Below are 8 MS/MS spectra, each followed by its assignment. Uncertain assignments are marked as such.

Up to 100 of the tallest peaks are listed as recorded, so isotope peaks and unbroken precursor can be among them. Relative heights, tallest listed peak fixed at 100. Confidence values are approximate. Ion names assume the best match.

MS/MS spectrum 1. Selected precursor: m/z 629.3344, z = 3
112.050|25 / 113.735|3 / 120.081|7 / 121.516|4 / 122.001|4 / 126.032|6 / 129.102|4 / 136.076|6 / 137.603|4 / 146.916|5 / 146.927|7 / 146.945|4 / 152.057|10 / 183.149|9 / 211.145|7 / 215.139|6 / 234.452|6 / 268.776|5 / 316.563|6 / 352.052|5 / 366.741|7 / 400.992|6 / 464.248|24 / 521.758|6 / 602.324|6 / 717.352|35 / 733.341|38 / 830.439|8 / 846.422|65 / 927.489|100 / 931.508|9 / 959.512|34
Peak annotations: y9+ at 927.489, b7+ at 846.422, b6+ at 733.341, y7+ at 717.352, b8+ at 959.512, y9++ at 464.248, a8+ at 931.508, int(LP-CO) at 183.149, y8+ at 830.439, int(LP) at 211.145, y6+ at 602.324
What it could be: {"RIS[Phospho]PAQLLPLDATPSAR": "90%"}
Observed mass: 1884.981 Da

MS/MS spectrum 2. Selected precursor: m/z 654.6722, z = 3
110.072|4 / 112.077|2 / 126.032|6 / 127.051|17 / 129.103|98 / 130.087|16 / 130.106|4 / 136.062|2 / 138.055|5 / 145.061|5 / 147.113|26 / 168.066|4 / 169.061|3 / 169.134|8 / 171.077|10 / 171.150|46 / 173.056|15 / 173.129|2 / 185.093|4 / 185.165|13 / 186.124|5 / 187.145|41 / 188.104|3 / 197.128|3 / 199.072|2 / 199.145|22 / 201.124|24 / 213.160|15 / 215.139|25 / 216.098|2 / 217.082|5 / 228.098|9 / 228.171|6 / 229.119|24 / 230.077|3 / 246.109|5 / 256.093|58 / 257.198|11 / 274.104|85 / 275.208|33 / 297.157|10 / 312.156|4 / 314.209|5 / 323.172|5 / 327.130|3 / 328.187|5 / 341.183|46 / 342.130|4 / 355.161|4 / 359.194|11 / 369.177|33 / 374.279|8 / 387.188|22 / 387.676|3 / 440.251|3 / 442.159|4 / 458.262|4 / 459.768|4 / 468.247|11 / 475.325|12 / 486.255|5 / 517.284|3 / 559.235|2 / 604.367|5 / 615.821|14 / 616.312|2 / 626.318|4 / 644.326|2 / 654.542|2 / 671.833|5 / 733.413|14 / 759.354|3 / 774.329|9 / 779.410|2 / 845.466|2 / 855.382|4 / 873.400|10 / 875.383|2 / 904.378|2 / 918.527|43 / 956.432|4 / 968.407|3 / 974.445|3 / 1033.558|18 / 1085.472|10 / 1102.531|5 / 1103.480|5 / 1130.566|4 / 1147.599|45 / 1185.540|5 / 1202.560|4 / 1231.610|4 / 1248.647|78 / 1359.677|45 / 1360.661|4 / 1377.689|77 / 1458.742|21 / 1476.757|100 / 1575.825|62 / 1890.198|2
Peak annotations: y13+ at 1476.757, y1-H2O+ at 129.103, b3+ at 274.104, y11+ at 1248.647, y12+ at 1377.689, y14+ at 1575.825, b3-H2O+ at 256.093, int(VV-CO) at 171.150, y10+ at 1147.599, y12-H2O+ at 1359.677, y8+ at 918.527, int(TL-CO) at 187.145, b4-H2O+ at 369.177, y2+ at 275.208, y1+ at 147.113, int(TL) at 215.139, int(VE) at 229.119, int(TV) at 201.124, int(VV) at 199.145, b4+ at 387.188, y13-H2O+ at 1458.742, y9+ at 1033.558, y1-NH3+ at 130.087, b2+ at 173.056, int(LV) at 213.160, y6+ at 733.413, y11-H2O++ at 615.821, int(LV-CO) at 185.165, y4+ at 475.325, y2-H2O+ at 257.198, a4+ at 359.194, b5-H2O+ at 468.247, y3+ at 374.279, int(VK) at 228.171, y5+ at 604.367, int(TLV) at 314.209, b5+ at 486.255, int(VVE) at 328.187, int(DT) at 217.082, int(GK) at 186.124, a3+ at 246.109, a2+ at 145.061, y12-NH3+ at 1360.661, y10-NH3+ at 1130.566, y11-NH3+ at 1231.610, y1-H2O+ isotope at 130.106, y8++ at 459.768, a5+ at 458.262, int(ND) at 230.077, y9++ at 517.284, int(TL-H2O) at 197.128, int(TN-CO) at 188.104, int(TV-CO) at 173.129, y14-H2O++ at 779.410, y11-NH3++ at 616.312, int(TN) at 216.098, int(DT-H2O) at 199.072
What it could be: {"GDTLVVETNDGKEETVKK": "99%"}
Observed mass: 1960.995 Da

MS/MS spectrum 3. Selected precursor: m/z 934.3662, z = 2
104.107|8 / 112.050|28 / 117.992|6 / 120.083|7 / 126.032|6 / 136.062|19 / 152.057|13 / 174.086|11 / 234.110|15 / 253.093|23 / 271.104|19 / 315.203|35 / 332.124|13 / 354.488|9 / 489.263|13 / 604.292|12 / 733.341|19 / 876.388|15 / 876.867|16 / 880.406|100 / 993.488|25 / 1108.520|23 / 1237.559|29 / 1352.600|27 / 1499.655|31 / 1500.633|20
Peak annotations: y8+ at 880.406, y3+ at 315.203, y13+ at 1499.655, y11+ at 1237.559, y12+ at 1352.600, y9+ at 993.488, y10+ at 1108.520, b3-H3PO4+ at 271.104, y7+ at 733.341, y5+ at 489.263, y6+ at 604.292, imm(F) at 120.083
What it could be: {"NS[Phospho]SFDEDIFEDSSPAK": "60%", "NSS[Phospho]FDEDIFEDSSPAK": "35%"}
Observed mass: 1866.718 Da

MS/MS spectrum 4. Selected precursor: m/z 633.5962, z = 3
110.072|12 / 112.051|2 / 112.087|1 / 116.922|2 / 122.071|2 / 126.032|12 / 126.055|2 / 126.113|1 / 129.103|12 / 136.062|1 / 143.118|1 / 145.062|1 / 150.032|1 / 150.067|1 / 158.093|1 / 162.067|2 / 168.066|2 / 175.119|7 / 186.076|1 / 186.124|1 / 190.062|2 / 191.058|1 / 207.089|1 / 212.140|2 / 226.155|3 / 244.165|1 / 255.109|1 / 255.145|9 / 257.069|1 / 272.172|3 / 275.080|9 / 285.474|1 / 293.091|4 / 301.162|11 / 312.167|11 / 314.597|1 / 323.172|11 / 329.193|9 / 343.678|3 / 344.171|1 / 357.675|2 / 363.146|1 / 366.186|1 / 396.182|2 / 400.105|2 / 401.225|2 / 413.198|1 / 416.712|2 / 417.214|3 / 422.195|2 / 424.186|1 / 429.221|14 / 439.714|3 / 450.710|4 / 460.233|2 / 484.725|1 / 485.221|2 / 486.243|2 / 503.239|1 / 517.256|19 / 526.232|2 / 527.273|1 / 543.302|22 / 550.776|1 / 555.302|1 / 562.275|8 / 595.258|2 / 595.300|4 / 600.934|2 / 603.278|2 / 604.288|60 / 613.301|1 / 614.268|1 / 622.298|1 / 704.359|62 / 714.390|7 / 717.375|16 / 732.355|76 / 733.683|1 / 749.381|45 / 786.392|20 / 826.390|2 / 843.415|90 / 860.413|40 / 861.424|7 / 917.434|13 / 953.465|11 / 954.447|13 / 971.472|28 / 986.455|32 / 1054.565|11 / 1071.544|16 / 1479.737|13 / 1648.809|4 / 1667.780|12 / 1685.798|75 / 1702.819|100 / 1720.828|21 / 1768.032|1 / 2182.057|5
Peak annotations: y9-H3PO4+ at 843.415, b7-H3PO4+ at 732.355, y6+ at 604.288, b8-H3PO4+ at 860.413, y10-H3PO4+ at 971.472, y8-H3PO4+ at 786.392, y5+ at 517.256, y7+ at 717.375, b4+ at 429.221, b9-H3PO4+ at 917.434, imm(H) at 110.072, y3-NH3+ at 312.167, b3+ at 301.162, y2-NH3+ at 255.145, y3+ at 329.193, b8-H3PO4+ isotope at 861.424, y1+ at 175.119, b6-H3PO4+ at 595.300, y2+ at 272.172, a4+ at 401.225, precursor-H3PO4+++ at 600.934, y10-H3PO4++ at 486.243, y4+ at 460.233, imm(R-NH3) at 112.087, y1-NH3+ at 158.093, b2+ at 145.062
What it could be: {"GSRQPS[Phospho]HQGS[Phospho]ISGMGPR": "99%"}
Observed mass: 1897.767 Da

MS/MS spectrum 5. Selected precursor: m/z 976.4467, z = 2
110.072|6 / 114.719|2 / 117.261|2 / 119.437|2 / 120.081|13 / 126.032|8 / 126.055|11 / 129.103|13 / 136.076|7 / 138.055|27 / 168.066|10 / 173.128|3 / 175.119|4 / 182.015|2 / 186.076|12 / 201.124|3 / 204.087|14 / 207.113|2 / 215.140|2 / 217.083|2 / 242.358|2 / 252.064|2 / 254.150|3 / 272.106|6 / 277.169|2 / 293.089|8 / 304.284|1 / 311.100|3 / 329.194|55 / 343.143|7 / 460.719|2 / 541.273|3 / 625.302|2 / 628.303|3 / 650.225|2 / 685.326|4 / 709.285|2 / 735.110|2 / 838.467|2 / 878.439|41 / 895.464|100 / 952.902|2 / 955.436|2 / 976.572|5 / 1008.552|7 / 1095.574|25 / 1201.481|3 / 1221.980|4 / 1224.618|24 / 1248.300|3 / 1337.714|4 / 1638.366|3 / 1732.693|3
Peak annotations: y9+ at 895.464, y3+ at 329.194, y9-NH3+ at 878.439, y11+ at 1095.574, y12+ at 1224.618, b4-H3PO4+ at 343.143, y10+ at 1008.552, b3-H3PO4+ at 272.106, y13+ at 1337.714, y7+ at 685.326, y1+ at 175.119, int(SL) at 201.124, y5+ at 541.273, int(SL-CO) at 173.128, y6+ at 628.303, int(ES) at 217.083
What it could be: {"AMS[Phospho]ASSLESLPLGSPDGPR": "50%", "AMSAS[Phospho]SLESLPLGSPDGPR": "30%", "AMSASS[Phospho]LESLPLGSPDGPR": "20%"}
Observed mass: 1950.879 Da

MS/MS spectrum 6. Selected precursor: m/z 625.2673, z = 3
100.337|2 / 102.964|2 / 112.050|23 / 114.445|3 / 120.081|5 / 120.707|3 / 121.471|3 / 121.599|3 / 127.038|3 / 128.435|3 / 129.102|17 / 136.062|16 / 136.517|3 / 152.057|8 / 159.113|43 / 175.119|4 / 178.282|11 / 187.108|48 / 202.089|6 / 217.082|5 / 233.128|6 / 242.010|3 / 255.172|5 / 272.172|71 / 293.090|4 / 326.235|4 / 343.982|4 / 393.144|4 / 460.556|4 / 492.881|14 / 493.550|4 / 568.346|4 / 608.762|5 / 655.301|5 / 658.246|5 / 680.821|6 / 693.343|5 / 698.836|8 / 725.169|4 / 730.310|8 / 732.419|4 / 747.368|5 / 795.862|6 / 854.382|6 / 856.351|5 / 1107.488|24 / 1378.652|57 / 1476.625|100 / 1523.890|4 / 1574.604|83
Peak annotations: y12-H3PO4+ at 1476.625, y12+ at 1574.604, y2+ at 272.172, b2+ at 187.108, a2+ at 159.113, y10-H3PO4++ at 608.762, y1+ at 175.119
What it could be: {"SVIPYDQQSHVS[Phospho]T[Phospho]PR": "35%", "SVIPYDQQS[Phospho]HVST[Phospho]PR": "30%", "SVIPYDQQS[Phospho]HVS[Phospho]TPR": "20%"}
Observed mass: 1872.780 Da

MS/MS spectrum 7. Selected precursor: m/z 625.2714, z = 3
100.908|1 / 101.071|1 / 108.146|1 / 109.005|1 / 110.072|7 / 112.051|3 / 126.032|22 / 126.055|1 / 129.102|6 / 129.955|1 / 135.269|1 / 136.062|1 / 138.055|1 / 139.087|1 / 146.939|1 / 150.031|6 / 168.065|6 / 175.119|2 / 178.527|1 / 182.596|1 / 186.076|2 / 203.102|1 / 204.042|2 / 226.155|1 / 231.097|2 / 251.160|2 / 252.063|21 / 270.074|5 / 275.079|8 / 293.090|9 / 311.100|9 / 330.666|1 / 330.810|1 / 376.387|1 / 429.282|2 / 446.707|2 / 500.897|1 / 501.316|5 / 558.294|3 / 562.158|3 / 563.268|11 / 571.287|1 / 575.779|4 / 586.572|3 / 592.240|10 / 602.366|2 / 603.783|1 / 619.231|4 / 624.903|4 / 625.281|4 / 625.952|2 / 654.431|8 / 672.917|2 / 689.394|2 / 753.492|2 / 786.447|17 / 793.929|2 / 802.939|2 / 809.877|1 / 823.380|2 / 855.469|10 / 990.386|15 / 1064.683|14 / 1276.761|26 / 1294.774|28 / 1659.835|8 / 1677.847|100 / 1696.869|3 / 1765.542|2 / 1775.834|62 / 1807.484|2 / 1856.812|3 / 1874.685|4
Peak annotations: y7+ at 786.447, b8-H3PO4+ at 990.386, b5-H3PO4+ at 563.268, y8-H3PO4+ at 855.469, imm(H) at 110.072, y4+ at 501.316, precursor+++ at 625.281, y10-H3PO4++ at 558.294, y5+ at 602.366, y6+ at 689.394, y1+ at 175.119, y4++ at 251.160, b7-H3PO4+ at 823.380, b6-H3PO4++ at 330.666, b3-H2O++ at 203.102
What it could be: {"HREAS[Phospho]PYS[Phospho]PSTPTKR": "99%"}
Observed mass: 1872.792 Da

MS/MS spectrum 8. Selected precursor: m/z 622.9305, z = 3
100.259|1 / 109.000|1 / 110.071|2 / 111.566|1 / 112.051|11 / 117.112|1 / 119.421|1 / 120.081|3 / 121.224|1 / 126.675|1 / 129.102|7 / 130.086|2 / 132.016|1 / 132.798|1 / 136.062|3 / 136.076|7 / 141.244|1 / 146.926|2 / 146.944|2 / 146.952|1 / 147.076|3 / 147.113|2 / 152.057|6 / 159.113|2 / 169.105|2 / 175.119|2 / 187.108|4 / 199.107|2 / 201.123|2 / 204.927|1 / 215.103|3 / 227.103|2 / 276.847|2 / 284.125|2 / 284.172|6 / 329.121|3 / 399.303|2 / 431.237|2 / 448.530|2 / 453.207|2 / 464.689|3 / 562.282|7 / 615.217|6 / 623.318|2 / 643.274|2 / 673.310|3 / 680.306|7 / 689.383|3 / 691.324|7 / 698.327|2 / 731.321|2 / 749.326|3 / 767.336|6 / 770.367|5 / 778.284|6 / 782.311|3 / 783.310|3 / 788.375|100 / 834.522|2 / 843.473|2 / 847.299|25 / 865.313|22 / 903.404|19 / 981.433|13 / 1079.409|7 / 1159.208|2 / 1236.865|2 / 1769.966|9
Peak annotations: y6+ at 788.375, b7-H2O+ at 847.299, b7+ at 865.313, y7+ at 903.404, b9-H3PO4+ at 981.433, b6-H3PO4+ at 680.306, y5+ at 691.324, y1-H2O+ at 129.102, b9+ at 1079.409, imm(Y) at 136.076, y4+ at 562.282, b5+ at 615.217, b6+ at 778.284, y2+ at 284.172, b7-H3PO4+ at 767.336, y6-H2O+ at 770.367, int(SV) at 187.108, b13-H2O++ at 783.310, int(VD) at 215.103, y12-NH3++ at 749.326, imm(F) at 120.081, y5-H2O+ at 673.310, y3+ at 431.237, y1+ at 147.113, int(PE-CO) at 199.107, imm(H) at 110.071, int(SV-CO) at 159.113, int(PE) at 227.103, y1-NH3+ at 130.086
What it could be: {"KGS[Phospho]FDYSVDPEMFHK": "99%"}
Observed mass: 1865.770 Da

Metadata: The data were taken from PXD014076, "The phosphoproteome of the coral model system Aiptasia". Sample organism: Exaiptasia diaphana. Proteolytic enzyme: trypsin. Processing: isotope clusters collapsed and converted to charge 1; other peaks left as measured.